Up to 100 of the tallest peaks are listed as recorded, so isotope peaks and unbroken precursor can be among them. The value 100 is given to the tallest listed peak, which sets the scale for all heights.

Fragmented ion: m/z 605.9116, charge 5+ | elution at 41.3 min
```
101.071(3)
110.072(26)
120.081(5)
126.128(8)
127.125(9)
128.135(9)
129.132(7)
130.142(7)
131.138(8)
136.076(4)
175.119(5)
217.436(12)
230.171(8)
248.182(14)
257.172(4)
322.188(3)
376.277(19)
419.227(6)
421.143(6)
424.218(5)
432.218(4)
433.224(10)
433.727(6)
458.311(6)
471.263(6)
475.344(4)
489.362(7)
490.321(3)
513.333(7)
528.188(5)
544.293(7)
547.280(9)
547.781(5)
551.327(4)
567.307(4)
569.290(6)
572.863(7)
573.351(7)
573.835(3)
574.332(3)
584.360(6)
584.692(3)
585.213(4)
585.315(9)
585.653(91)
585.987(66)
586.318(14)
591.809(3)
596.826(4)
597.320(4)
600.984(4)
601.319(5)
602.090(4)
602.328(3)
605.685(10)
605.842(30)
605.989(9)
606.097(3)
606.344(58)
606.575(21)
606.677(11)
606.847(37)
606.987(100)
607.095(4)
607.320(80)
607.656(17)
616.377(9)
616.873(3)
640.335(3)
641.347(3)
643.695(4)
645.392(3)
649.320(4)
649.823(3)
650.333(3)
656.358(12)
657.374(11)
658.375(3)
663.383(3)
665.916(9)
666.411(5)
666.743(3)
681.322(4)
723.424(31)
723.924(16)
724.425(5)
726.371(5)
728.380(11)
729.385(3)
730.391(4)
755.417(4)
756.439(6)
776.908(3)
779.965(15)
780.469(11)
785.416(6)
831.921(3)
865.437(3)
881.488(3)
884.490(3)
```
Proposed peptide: (+229.16)-ENALVQMADGSQAQLAM(+15.99)SHLN(+0.98)GHK(+229.16)
Estimated probability: 0.70
Peak identities:
110.072	immonium H
376.277	y1+
657.374	b4+
128.135	tag reporter
127.125	tag reporter
131.138	tag reporter
230.171	cleaved tag
126.128	tag reporter
544.293	b3+
129.132	tag reporter
130.142	tag reporter
513.333	y2+
756.439	b5+
257.172	y2++
776.908	y12++
884.490	b6+
658.375	b4+ isotope
101.071	immonium Q
831.921	y13-H2O++

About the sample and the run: The sample comes from Rattus norvegicus. The sample: material: adenohypophysis; multiplexed conditions: negative control and GnRH (gonadorelin) treated. The peptides come from proteins digested with trypsin. The fragmentation method was HCD, and the measurements were made on Q Exactive HF.